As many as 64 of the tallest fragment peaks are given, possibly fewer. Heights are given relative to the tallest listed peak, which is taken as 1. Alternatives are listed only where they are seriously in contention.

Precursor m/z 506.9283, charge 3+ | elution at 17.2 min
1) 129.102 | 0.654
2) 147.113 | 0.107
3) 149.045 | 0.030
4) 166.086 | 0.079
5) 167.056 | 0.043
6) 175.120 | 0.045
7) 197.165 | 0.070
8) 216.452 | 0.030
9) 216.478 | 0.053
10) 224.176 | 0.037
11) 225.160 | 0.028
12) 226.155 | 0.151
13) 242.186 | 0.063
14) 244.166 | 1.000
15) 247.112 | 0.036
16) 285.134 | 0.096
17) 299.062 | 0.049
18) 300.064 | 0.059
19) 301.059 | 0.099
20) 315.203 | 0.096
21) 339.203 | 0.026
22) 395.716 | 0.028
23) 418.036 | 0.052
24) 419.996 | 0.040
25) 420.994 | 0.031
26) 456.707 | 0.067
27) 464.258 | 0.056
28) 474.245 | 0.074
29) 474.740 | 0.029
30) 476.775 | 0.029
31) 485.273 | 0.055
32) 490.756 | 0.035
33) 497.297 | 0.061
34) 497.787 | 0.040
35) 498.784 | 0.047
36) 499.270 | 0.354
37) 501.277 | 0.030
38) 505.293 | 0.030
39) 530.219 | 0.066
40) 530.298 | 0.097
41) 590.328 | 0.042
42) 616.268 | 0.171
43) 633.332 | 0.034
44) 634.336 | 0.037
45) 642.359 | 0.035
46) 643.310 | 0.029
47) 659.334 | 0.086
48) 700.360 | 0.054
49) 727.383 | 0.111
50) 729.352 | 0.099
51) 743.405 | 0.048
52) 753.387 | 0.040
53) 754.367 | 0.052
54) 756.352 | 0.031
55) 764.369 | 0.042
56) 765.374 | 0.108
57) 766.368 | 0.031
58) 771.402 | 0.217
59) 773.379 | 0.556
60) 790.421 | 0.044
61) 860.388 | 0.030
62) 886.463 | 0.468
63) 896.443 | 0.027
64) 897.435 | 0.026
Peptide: QRDSEIMQQKQK
Posterior probability: 90%
Modified residues: none; Molecular formula: C61H107N21O22S; Calculated monoisotopic mass: 1517.7620 Da; Explained intensity: 18%; Cleavages seen: 4 of 11
Fragment annotation:
129.102  y(1)-H2O+
147.113  y(1)+
395.716  y(6)++
616.268  b(5)+
642.359  y(5)-NH3+
729.352  b(6)+
790.421  y(6)+
860.388  b(7)+
Likely interfering peptide: KLNESQAPK (2+, m/z 507.78): b(2)+ 242.186, y(2)+ 244.166, y(3)+ 315.203, b(4)+ 485.273, y(6)+ 659.334, b(6)+ 700.360, b(7)+ 771.402, y(7)+ 773.379, y(8)+ 886.463

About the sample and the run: Organism: Mus musculus. Sample details: strain: NRAS-mutated mouse melanoma cells; material: cultured melanoma cells; medium: HAM F-12 with 10% fetal bovine serum; extract: anti-ARAF immunoprecipitation, on-bead tryptic digest. Enzyme used for proteolysis: trypsin. How were the spectra acquired? On Q Exactive HF-X, using HCD.